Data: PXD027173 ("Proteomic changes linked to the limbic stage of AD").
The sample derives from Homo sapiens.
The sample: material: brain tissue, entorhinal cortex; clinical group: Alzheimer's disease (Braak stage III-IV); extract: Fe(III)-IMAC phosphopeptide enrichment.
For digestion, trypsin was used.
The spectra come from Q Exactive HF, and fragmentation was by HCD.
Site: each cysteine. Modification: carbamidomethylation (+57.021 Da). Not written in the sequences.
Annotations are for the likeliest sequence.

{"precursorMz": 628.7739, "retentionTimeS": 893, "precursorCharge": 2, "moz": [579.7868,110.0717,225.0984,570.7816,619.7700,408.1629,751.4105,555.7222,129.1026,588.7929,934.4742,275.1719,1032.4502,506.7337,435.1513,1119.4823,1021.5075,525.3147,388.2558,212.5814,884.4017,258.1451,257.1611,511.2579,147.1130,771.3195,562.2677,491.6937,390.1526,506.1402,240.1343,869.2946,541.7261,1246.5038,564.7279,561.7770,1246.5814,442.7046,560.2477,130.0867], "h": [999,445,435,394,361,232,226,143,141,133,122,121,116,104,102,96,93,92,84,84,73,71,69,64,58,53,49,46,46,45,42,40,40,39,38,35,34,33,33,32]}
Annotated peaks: 110.0717 Imm-H; 129.1026 y1-H2O; 130.0867 y1-NH3; 147.1130 y1; 225.0984 b2; 257.1611 y2-H2O; 258.1451 y2-NH3; 275.1719 y2; 388.2558 y3; 408.1629 b5-H3PO4; 435.1513 b8++; 442.7046 b9-H3PO4++; 491.6937 b9++; 506.1402 b5; 506.7337 b10-H3PO4++; 511.2579 y10-H3PO4++; 525.3147 y4; 555.7222 b10++; 560.2477 y10++; 579.7868 parent-H3PO4++; 619.7700 parent-H2O++; 751.4105 y6; 771.3195 b8-H3PO4; 869.2946 b8; 884.4017 b9-H3PO4; 934.4742 y9-H3PO4; 1021.5075 y10-H3PO4; 1032.4502 y9; 1119.4823 y10
Putative IDs:
- HSGGS[Phospho]PEHLQK (confidence 99%)
Formula: C49H78N17O20P
Monoisotopic mass: 1255.5347 Da
Precursor error: -1.1 ppm
Backbone bonds with an ion: 7 of 10
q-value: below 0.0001
Species: Homo sapiens
Neutral mass: 1255.533 Da
Order taken from the database: G3-S5, P6-E7